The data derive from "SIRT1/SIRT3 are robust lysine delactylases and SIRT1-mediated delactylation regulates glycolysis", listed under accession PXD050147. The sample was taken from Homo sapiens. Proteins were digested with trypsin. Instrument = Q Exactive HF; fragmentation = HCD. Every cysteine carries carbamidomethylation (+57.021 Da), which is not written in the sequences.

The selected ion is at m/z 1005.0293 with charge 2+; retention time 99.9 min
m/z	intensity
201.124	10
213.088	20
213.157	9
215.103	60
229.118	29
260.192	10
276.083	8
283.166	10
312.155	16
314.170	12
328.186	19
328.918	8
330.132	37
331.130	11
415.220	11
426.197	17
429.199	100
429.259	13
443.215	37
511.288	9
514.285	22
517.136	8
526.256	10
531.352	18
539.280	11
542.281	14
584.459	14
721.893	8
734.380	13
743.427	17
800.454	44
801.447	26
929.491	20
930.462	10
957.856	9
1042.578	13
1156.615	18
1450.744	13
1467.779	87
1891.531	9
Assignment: VDVDIPDVNIEGPDAK(+72.02)LK
Probability: 70%
Also possible: something else, probability 30%
Measured neutral mass: 2008.044 Da
Peak annotations: {"429.199": "b4", "1467.779": "y13", "215.103": "b2", "800.454": "y7", "443.215": "DVDI internal", "330.132": "DVD internal", "229.118": "DI internal", "514.285": "a5", "213.088": "PD internal", "929.491": "y8", "328.186": "VDI internal", "1156.615": "y10", "531.352": "y4", "426.197": "PDVN internal", "743.427": "y6", "312.155": "PDV internal", "542.281": "b5", "734.380": "y13^2", "1450.744": "y13-NH3", "1042.578": "y9", "314.170": "b3", "539.280": "PDVNI internal", "201.124": "DI-CO internal", "260.192": "y2"}